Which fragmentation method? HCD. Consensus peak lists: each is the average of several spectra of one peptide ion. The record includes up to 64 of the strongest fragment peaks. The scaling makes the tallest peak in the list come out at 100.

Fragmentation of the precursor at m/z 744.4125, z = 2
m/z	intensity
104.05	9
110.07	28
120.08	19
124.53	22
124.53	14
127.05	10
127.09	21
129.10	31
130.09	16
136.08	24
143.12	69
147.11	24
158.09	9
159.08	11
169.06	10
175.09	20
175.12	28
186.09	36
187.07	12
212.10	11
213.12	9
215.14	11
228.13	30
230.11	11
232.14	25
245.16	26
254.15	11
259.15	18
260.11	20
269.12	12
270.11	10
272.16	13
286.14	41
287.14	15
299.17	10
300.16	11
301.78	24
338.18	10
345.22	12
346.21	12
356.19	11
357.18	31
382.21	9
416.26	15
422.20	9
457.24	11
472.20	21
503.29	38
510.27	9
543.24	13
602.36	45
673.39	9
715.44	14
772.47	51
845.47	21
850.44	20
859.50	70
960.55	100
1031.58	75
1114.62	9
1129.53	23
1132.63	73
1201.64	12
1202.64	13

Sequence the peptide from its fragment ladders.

The 2+ precursor at m/z 744.4125 corresponds to a neutral mass of 1486.810 Da.

The y series is read from the C-terminus and starts from water plus a proton (19.018):
y1 175.12: +156.10 = R
y2 232.14: +57.02 = G
y3 345.22: +113.08 = L/I
y4 416.26: +71.04 = A
y5 503.29: +87.03 = S
y6 602.36: +99.07 = V
y7 715.44: +113.08 = L/I
y8 772.47: +57.03 = G
y9 859.50: +87.03 = S
y10 960.55: +101.05 = T
y11 1031.58: +71.03 = A
y12 1132.63: +101.05 = T
Between the last y ion and the whole peptide (MH+): 355.19 = a gap, left open

b ions: N-terminus first, starting mass one proton (1.007):
b ion 228.13: +227.12 = a gap that fits A + R, or L/I + N, or Q + V (order open)
b ion 356.19: +128.06 = Q
b ion 457.24: +101.05 = T

So far the sequence reads <227.12>QTATSGLVSALGR, with masses in place of the unread parts. Any L could be I.

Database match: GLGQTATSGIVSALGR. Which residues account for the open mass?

227.12 = GLG (calculated 227.127)
The whole peptide comes to 1486.810 Da, against 1486.810 measured.

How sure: 0.99
Matched peaks: a2 (143.12), y1-NH3 (158.09), int. SA (159.08), y1 (175.12), int. GQ (186.09), int. QT-H2O (212.10), b3 (228.13), int. QT (230.11), y2 (232.14), int. SAL-H2O (254.15), int. GQT-H2O (269.12), int. SAL (272.16), int. GQT (287.14), int. LGQ (299.17), b4-H2O (338.18), y3 (345.22), b4 (356.19), y4 (416.26), b5 (457.24), y5 (503.29), b6-H2O (510.27), y6 (602.36), y7 (715.44), y8 (772.47), y9 (859.50), y10 (960.55), y11 (1031.58), y12-H2O (1114.62), y12 (1132.63)